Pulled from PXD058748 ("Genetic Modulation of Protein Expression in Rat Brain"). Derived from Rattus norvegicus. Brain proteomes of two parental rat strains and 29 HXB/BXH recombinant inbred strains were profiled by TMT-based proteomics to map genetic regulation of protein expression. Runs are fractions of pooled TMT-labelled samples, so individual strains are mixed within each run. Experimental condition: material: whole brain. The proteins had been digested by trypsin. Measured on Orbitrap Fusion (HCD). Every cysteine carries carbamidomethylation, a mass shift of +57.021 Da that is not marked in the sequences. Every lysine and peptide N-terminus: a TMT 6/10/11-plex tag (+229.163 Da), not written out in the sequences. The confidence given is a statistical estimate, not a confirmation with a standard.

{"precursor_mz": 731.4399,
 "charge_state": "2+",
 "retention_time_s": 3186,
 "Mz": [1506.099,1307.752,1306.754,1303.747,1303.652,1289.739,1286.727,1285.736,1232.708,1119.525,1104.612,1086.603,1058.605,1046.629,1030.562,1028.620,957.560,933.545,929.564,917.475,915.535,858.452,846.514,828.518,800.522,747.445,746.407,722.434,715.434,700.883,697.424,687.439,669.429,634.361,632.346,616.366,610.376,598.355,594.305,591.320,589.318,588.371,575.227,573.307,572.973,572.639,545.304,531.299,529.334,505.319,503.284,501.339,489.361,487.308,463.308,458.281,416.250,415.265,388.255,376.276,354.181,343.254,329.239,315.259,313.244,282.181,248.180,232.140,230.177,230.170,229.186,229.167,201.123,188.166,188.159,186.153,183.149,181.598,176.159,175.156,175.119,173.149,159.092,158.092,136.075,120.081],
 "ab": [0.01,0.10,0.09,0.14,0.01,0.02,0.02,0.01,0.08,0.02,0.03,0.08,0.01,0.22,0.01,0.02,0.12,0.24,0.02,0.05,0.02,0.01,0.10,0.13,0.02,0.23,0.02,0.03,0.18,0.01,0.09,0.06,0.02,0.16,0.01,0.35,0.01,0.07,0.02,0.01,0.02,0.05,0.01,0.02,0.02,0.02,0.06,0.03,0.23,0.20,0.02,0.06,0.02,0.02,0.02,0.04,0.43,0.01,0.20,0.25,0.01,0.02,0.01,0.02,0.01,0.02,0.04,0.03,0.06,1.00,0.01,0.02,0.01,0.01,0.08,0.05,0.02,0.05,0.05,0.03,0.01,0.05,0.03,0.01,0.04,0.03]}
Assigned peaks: 376.276 -> y1, 505.319 -> y2, 634.361 -> y3, 747.445 -> y4, 846.514 -> y5, 933.545 -> y6, 1046.629 -> y7, 416.250 -> b1, 529.334 -> b2, 616.366 -> b3, 715.434 -> b4, 828.518 -> b5, 957.560 -> b6, 1086.603 -> b7, 487.308 -> y2-H2O, 915.535 -> y6-H2O, 1028.620 -> y7-H2O, 598.355 -> b3-H2O, 697.424 -> b4-H2O, 388.255 -> a1, 501.339 -> a2, 588.371 -> a3, 687.439 -> a4, 800.522 -> a5, 929.564 -> a6, 1058.605 -> a7, 722.434 -> p-H2O++, 201.123 -> int. LS, 159.092 -> imm(W), 230.170 -> cleaved tag
Suggested sequence: WLSVLEEK, probability 0.99
Elemental formula: C63[13C]8H114N12[15N]2O18
Intensity explained: 73%
Bonds covered: 7 of 7
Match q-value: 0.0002